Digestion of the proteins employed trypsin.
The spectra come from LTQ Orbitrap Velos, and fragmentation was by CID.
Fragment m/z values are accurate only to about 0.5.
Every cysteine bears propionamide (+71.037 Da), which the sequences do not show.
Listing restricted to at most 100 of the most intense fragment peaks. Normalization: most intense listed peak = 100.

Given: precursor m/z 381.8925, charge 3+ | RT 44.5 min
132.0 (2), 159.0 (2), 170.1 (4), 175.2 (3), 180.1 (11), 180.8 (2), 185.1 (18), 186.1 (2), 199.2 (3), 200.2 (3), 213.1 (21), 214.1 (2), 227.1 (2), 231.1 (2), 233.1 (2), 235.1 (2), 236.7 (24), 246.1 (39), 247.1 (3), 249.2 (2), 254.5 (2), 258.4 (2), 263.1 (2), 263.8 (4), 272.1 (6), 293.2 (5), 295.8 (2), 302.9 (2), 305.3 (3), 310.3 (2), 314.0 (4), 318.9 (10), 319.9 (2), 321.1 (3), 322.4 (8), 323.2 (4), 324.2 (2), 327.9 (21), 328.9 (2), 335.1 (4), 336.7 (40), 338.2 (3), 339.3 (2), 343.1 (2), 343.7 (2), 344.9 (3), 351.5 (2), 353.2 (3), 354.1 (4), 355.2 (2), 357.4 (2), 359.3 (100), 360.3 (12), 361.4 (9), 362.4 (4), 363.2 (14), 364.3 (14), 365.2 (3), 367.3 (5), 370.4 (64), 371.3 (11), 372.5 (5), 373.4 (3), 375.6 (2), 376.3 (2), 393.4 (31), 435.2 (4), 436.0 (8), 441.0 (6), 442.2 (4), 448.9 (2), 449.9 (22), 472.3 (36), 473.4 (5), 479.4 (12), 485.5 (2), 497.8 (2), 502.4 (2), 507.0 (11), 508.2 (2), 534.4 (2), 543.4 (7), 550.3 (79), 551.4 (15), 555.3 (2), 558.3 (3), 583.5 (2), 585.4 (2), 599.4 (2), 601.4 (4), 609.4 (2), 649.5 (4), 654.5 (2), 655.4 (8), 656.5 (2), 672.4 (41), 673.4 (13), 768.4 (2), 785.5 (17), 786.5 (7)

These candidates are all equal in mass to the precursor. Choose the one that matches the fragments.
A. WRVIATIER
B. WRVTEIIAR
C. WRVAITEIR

WRVTEIIAR, candidate B.

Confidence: secure, 99%
Fragment matches:
ion	m/z
y1	175.2
y2	246.1
y3	359.3
y3++	180.1
y4	472.3
y4++	236.7
y5	601.4
y8++	479.4
b4	543.4
b5	672.4
b5++	336.7
b6	785.5
b6++	393.4
b7++	449.9
b5-H2O++	327.9
y3 isotope	360.3
y4 isotope	473.4
b5 isotope	673.4
b6 isotope	786.5